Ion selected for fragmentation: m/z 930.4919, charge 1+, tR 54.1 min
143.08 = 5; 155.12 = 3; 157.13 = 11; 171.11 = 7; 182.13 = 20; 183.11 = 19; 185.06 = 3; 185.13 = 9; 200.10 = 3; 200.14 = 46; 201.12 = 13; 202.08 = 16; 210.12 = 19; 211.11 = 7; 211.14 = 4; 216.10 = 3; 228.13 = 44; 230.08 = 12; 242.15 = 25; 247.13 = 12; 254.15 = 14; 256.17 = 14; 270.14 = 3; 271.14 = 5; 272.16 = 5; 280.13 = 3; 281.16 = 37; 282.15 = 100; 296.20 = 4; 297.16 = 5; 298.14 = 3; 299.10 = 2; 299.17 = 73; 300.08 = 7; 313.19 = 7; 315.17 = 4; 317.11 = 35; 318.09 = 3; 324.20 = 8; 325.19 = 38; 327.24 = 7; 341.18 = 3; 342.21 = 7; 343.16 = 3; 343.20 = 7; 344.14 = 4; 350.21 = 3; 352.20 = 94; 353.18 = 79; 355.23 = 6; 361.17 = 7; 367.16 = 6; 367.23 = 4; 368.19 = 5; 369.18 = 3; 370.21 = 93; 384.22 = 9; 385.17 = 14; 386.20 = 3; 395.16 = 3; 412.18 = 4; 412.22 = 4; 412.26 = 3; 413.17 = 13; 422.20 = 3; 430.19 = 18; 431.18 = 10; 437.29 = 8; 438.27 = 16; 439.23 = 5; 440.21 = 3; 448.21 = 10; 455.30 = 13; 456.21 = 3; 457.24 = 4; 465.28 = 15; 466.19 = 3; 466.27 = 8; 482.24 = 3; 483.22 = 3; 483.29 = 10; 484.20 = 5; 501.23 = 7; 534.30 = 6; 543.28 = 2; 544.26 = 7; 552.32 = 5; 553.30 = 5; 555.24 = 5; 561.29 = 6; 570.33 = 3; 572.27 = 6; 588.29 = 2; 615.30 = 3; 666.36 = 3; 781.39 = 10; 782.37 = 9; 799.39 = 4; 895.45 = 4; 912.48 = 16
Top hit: QVAAISNDL
Confidence in the match: 99%
Taxon: Homo sapiens | Neutral mass: 929.485 Da | Order not shown by the fragments: Q1-V2
Identified fragments: 247.13 = y2, 361.17 = y3, 448.21 = y4, 561.29 = y5, 228.13 = b2, 299.17 = b3, 370.21 = b4, 483.29 = b5, 570.33 = b6, 799.39 = b8, 343.16 = y3-H2O, 430.19 = y4-H2O, 431.18 = y4-NH3, 543.28 = y5-H2O, 544.26 = y5-NH3, 615.30 = y6-NH3, 352.20 = b4-H2O, 353.18 = b4-NH3, 465.28 = b5-H2O, 466.27 = b5-NH3, 552.32 = b6-H2O, 553.30 = b6-NH3, 666.36 = b7-H2O, 781.39 = b8-H2O, 782.37 = b8-NH3, 200.14 = a2, 342.21 = a4, 455.30 = a5, 912.48 = p-H2O, 143.08 = int(AA), 157.13 = int(AI-CO), 171.11 = int(VA), 183.11 = int(IS-H2O), 185.13 = int(AI), 201.12 = int(IS), 202.08 = int(SN), 230.08 = int(ND), 242.15 = int(VAA), 254.15 = int(AIS-H2O), 256.17 = int(AAI), 272.16 = int(AIS), 297.16 = int(ISN-H2O), 299.10 = int(SND-H2O), 315.17 = int(ISN), 317.11 = int(SND), 343.20 = int(AAIS), 355.23 = int(VAAI), 386.20 = int(AISN)

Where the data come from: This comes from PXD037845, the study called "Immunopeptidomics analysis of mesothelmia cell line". The specimen is from Homo sapiens. Enzyme field: none; sample not digested. Mass spectrometer: Orbitrap Fusion.